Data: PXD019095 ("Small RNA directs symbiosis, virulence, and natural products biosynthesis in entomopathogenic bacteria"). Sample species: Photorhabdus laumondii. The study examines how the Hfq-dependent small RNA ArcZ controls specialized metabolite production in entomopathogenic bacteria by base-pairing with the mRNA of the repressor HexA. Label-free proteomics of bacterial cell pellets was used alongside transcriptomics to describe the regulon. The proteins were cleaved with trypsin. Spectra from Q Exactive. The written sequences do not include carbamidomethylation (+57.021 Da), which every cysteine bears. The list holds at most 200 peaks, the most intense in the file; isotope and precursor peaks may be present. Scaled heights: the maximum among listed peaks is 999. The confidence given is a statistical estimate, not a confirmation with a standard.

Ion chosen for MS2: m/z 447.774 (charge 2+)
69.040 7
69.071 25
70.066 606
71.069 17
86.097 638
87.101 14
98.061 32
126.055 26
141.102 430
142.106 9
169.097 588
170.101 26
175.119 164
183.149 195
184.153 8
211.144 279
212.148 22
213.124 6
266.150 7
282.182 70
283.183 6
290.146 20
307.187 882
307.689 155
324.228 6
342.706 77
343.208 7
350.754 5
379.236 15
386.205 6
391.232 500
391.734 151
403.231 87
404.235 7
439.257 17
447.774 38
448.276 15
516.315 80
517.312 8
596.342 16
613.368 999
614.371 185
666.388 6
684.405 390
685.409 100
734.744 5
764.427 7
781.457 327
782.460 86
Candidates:
* IPAPLLDR	confident, 99%
Intensity explained: 99%
Bonds covered: 7 of 7
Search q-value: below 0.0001
Peak annotations: 70.07 -> immonium P, 71.07 -> immonium P isotope, 86.10 -> immonium L/I, 87.10 -> immonium L/I isotope, 141.10 -> internal PA-CO, 142.11 -> internal PA-CO isotope, 169.10 -> internal PA, 170.10 -> internal PA isotope, 175.12 -> y1, 183.15 -> a2, 184.15 -> a2 isotope, 211.14 -> b2, 212.15 -> b2 isotope, 266.15 -> internal PAP, 282.18 -> b3, 283.18 -> b3 isotope, 290.15 -> y2, 307.19 -> y5++, 307.69 -> y5++ isotope, 324.23 -> internal PLL, 342.71 -> y6++, 343.21 -> y6++ isotope, 379.24 -> b4, 386.21 -> y3-NH3, 391.23 -> y7++, 391.73 -> y7++ isotope, 403.23 -> y3, 404.24 -> y3 isotope, 439.26 -> p-NH3++, 447.77 -> p++, 448.28 -> p++ isotope, 516.32 -> y4, 517.31 -> y4 isotope, 596.34 -> y5-NH3, 613.37 -> y5, 614.37 -> y5 isotope, 666.39 -> y6-H2O, 684.41 -> y6, 685.41 -> y6 isotope, 764.43 -> y7-NH3, 781.46 -> y7, 782.46 -> y7 isotope